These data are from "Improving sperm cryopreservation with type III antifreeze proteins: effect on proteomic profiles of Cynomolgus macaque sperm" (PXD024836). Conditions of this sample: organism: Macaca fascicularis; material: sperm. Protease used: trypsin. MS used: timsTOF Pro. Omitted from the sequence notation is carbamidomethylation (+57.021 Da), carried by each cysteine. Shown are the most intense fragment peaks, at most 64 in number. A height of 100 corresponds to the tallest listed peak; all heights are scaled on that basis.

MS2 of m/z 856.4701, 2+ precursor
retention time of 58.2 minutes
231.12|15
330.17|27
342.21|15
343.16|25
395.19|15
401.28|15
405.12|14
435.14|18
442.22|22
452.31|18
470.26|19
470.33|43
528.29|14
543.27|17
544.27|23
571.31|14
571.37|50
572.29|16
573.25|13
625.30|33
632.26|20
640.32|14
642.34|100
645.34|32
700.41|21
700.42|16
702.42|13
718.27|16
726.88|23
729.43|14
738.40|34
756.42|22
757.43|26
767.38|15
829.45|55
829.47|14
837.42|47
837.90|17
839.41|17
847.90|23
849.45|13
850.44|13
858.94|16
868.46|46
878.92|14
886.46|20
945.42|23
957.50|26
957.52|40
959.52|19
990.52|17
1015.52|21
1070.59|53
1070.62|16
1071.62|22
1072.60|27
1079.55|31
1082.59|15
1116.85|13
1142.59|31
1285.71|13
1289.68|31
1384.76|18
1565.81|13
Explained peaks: y_4 (470.33) | y_5 (571.37) | y_6 (700.42) | y_7 (829.47) | y_8 (957.52) | y_9 (1070.62) | y_13++ (756.42) | b_3 (330.17) | b_5 (543.27) | b_6 (642.34) | y_8-H2O++ (470.26) | b_7-NH3 (738.40) | int. EVN (343.16)
Ranked matches:
#1 SLEVNVIQEETPLLK [99%]
Monoisotopic mass: 1710.9404 Da
Backbone bonds with an ion: 9 of 14
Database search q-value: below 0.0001
Residues whose order the peaks leave open: S1-L2, V4-N5, P12-K15